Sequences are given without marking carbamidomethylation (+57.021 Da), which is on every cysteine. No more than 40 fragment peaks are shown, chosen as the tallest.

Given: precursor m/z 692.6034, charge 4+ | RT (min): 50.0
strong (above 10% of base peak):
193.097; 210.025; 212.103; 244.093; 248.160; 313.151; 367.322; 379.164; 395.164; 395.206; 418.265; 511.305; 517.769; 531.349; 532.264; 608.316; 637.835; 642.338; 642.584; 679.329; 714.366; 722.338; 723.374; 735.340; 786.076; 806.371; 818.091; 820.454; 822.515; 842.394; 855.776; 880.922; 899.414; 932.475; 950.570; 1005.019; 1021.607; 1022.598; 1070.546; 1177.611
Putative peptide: AMPNTLMFRPADGNETAGAYKIAVTK
Reliability: probable
PTMs: none; Molecular formula: C121H195N33O37S2; Calculated monoisotopic mass: 2766.3833 Da; Error: +0.4 ppm; Explained intensity: 29%; Backbone bonds with an ion: 10 of 25; Observed mass: 2766.384 Da
Assignments:
950.570	y9
313.151	internal-PNT
244.093	internal-ADG
248.160	y2
531.349	y5
822.515	y7
1021.607	y10
855.776	y24^3+
418.265	y4
1177.611	y22^2+
1070.546	y20^2+
1005.019	y19^2+
511.305	y10^2+

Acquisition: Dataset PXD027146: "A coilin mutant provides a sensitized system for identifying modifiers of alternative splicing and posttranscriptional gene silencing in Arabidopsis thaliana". Material from Arabidopsis thaliana was analysed. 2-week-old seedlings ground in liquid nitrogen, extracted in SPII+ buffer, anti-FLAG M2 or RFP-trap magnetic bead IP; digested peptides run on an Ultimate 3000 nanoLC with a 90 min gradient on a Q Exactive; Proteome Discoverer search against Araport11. Proteolytic enzyme: trypsin. Data were collected with HCD fragmentation on Q Exactive.